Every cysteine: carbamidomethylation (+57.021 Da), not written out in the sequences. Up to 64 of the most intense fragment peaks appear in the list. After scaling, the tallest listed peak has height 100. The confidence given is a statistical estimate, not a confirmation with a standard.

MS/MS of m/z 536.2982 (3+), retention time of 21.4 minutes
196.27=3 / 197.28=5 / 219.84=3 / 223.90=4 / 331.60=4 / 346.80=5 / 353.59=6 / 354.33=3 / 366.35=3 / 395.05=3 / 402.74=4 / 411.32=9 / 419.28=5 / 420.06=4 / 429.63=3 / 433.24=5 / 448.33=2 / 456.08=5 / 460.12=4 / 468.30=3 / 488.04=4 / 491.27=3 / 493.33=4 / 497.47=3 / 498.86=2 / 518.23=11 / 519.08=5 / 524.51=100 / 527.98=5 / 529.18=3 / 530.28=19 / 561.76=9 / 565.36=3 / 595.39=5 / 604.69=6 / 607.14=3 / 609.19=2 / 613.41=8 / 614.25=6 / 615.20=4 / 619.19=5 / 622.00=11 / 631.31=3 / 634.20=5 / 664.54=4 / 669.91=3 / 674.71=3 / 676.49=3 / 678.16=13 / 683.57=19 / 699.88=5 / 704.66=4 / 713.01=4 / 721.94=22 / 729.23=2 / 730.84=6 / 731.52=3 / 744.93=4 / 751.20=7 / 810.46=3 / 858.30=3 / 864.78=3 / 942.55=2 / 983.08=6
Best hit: QIKDKENGSFLLSK (99%)
Modifications: none
Mass error: +0.1 ppm
Share of listed intensity explained: 23%
Backbone bonds with an ion: 4 of 13
From protein: SSU ribosomal protein S1P (C8U37_10772, A0A2T5ILJ9)
Labelled peaks:
433.24  y8++
530.28  precursor-H2O+++
561.76  y10++
595.39  b5-H2O
613.41  b5
622.00  b11-H2O++
683.57  y12++
721.94  b13-H2O++

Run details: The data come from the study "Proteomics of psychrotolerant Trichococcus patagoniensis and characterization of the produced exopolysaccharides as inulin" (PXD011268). Sample source (organism): Trichococcus patagoniensis. The enzyme used for digestion was trypsin. Fragmentation was carried out by CID, with LTQ Orbitrap as the instrument. Fragment masses are of low resolution, good to about 0.5 m/z.